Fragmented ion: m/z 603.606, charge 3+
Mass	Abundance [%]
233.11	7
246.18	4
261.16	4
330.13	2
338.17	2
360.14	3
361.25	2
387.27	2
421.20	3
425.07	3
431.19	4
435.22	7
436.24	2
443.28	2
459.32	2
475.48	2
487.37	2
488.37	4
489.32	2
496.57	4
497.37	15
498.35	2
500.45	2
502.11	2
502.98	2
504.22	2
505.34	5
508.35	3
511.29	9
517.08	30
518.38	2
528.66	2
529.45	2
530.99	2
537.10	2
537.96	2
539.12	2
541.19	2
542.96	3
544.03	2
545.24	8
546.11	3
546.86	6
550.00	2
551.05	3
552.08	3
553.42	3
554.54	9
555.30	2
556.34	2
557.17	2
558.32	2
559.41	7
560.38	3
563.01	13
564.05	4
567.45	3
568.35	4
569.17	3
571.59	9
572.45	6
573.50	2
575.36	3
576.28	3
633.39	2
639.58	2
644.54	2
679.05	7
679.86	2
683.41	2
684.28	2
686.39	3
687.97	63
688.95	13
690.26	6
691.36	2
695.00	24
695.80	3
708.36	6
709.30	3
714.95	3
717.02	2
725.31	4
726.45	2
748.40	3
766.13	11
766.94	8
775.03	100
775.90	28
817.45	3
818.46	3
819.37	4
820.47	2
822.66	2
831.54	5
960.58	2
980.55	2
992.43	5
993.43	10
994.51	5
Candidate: FLC[Propionamide]PC[Carbamidomethyl]HGSQYNAQGR
Chance of being right: 0.90
Alternatives: none found
Molecular formula: C76H113N25O23S2
Cleavages seen: 7 of 14
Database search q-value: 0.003
Observed mass: 1807.796 Da
Residues whose order the peaks leave open: P4-Q9, Q13-R15
Assigned peaks: 261.16 b2, 360.14 y3, 431.19 y4, 435.22 b3, 436.24 b3 iso1, 511.29 y13-H2O+++ or y13-NH3+++, 517.08 y13+++, 545.24 y5, 546.11 y5 iso1, 554.54 y14+++, 687.97 y12++, 708.36 y6, 709.30 y6 iso1, 766.13 y13-H2O++, 775.03 y13++

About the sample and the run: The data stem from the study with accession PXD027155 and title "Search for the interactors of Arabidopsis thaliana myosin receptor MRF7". Sample from Arabidopsis thaliana. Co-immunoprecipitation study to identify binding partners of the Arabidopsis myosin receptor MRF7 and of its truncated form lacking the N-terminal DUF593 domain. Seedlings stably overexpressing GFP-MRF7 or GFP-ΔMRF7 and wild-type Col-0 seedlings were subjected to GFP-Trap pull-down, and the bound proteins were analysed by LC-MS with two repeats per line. The proteins were cleaved with trypsin. The instrument was LTQ Orbitrap Velos, and the fragmentation method was CID. Fragments were measured at unit resolution, so match them within 0.5 m/z.